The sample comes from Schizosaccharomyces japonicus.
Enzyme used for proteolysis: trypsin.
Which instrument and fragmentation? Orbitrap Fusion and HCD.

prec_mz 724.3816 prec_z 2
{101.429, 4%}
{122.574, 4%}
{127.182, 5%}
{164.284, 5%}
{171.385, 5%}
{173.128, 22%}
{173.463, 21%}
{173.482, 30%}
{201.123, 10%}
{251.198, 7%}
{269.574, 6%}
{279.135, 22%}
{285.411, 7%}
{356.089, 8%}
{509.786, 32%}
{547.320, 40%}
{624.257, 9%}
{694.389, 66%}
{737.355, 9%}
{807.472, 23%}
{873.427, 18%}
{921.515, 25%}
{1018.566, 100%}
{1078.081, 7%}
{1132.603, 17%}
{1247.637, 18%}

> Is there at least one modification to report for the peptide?
No modification to report.

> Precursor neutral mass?
Result 1446.749 Da; calc: (m/z − 1.00728) × 2.

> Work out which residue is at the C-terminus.
R, that is, arginine.

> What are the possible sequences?
SLDNPNLFGTITR
ID confidence: very high

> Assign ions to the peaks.
173.128 -> a2; 201.123 -> b2; 509.786 -> y9++; 547.320 -> y5; 624.257 -> b6-NH3; 694.389 -> y6; 737.355 -> b7-NH3; 807.472 -> y7; 921.515 -> y8; 1018.566 -> y9; 1132.603 -> y10; 1247.637 -> y11

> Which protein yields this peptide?
ABM domain-containing protein (SJAG_04326, B6K6J3), residues 159 to 171.

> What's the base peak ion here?
The annotation at m/z 1018.566 is y9, which stands for the last 9 residues (PNLFGTITR), charge 1+.

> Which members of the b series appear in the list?
b2.